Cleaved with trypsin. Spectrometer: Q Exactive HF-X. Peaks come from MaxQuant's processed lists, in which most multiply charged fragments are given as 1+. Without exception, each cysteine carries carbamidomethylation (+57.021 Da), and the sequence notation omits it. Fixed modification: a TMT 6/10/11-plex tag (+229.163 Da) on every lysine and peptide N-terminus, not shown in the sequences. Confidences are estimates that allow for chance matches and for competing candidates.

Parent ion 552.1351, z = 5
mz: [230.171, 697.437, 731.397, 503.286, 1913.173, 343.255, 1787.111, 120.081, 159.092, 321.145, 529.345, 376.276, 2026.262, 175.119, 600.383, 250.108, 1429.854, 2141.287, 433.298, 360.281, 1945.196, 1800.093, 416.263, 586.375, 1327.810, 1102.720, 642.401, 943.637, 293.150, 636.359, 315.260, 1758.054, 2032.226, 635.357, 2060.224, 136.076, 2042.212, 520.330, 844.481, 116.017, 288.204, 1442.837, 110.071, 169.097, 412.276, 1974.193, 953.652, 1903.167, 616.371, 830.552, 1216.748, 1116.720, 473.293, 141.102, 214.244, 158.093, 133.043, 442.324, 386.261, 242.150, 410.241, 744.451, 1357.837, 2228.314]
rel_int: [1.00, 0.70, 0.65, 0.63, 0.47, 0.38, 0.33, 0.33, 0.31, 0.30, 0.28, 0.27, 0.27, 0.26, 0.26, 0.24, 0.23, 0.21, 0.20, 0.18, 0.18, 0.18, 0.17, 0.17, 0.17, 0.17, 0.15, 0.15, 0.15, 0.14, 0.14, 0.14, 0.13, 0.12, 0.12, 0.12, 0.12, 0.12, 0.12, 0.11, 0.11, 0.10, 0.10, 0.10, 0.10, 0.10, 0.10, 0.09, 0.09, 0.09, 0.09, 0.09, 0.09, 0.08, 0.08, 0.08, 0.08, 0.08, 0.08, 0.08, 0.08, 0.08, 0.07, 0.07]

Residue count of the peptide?
Length: 17 residues.

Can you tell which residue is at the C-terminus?
Arginine (R)

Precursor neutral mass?
Neutral mass: 2755.639 Da; formula: (m/z − 1.00728) × 5.

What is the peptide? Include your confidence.
#1 ICLDILKDKWSPALQIR (99%)

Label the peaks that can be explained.
y1 175.119
y2 288.204
y3 416.263
y4 529.345
y5 600.383
y6 697.437
y9 1327.810
y10 1442.837
y11 1800.093
y12 1913.173
y13 2026.262
y14 2141.287
b1 343.255
b2 503.286
b3 616.371
b4 731.397
b5 844.481
b8 1429.854
b9 1787.111
b11 2060.224
b13 2228.314
y1-NH3 158.093
b11-H2O 2042.212
a1 315.260
a11 2032.226
int. PA-CO 141.102
int. PA 169.097
int. LQ 242.150
int. PALQ 410.241
int. KD 473.293
int. LKD 586.375
int. KDK 830.552
int. LKDK 943.637
immonium C(cam) 133.043
immonium W 159.092
whole tag 230.171

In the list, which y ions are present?
y1, y2, y3, y4, y5, y6, y9, y10, y11, y12, y13 and y14.